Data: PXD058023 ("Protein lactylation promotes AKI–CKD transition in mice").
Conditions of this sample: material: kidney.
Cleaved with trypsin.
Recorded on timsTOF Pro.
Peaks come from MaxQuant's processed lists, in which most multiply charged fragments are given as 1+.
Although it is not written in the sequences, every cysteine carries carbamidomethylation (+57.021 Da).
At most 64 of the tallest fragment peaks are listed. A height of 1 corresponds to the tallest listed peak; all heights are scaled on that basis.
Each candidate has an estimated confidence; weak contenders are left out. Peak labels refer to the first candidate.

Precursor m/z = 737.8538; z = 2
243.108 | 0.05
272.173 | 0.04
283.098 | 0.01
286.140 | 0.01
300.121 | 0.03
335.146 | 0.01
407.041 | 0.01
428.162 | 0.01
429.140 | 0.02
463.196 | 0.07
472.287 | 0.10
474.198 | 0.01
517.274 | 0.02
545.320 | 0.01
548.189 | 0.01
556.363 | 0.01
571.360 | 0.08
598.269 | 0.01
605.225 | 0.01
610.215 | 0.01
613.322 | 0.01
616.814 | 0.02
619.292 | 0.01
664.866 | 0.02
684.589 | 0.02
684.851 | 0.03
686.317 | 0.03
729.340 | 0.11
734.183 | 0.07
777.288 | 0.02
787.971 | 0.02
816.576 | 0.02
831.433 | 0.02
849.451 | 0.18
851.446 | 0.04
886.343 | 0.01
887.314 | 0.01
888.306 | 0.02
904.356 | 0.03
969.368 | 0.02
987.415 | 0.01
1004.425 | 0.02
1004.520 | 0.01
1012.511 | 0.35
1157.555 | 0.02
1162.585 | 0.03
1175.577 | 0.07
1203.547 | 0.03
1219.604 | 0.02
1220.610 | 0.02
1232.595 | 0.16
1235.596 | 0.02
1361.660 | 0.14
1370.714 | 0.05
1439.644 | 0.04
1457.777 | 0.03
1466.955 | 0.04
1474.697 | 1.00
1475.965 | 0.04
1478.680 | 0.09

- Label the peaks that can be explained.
  y2 +PR: 272.173
y3 +K[Lactyl]: 472.287
y4 +V: 571.360
y6 +DY: 849.451
y7 +Y: 1012.511
y8 +Y: 1175.577
y9 +G: 1232.595
b2 +NQ: 243.108
b4 +GY: 463.196
b7 +YDY: 904.356
b9 +VK[Lactyl]: 1203.547
y6-H2O: 831.433
y8-H2O: 1157.555
b7-H2O: 886.343
b7-NH3: 887.314
parent-NH3++: 729.340
parent: 1474.697
int(YYDY): 605.225

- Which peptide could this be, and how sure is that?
  NQGYYDYVK[Lactyl]PR
Conf.: 0.90

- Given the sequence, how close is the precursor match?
  Calc. m/z 737.8517, error +2.8 ppm.

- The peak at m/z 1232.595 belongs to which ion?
  At m/z 1232.595: y9, corresponding to the last 9 residues (GYYDYVKPR), charge 1+.

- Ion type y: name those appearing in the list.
  y2, y3, y4, y6, y7, y8 and y9.